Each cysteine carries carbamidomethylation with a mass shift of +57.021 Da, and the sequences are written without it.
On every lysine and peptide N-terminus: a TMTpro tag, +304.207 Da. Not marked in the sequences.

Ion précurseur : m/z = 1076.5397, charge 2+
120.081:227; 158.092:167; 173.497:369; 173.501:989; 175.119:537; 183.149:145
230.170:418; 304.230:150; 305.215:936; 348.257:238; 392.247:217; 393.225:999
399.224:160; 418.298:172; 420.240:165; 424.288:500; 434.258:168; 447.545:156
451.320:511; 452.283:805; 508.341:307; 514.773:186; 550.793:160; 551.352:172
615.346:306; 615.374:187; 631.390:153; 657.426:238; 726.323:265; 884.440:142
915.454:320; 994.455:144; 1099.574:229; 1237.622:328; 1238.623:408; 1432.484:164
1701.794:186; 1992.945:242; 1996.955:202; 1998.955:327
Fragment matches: {"120.081": "imm(F)", "158.092": "y1-NH3", "175.119": "y1", "305.215": "intact tag", "393.225": "y3", "399.224": "DIAV internal", "424.288": "a1", "452.283": "b1", "615.346": "b2", "726.323": "y6", "915.454": "b5", "1099.574": "b7", "1237.622": "y11", "1238.623": "y11 isotope"}
Top hit: FYNADIAVVEMSDAFR (0.90)
Calculated monoisotopic mass: 2151.0631 Da | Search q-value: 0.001 | Observed mass: 2151.065 Da | Residues whose order the peaks leave open: N3-D5, I6-A7, V8-E10, M11-D13, A14-F15

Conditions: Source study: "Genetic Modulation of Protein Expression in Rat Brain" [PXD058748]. The biological source of the sample is Rattus norvegicus. Sample details: material: whole brain. Protein digestion was performed with trypsin. Fragmentation by HCD; spectra measured on Orbitrap Fusion.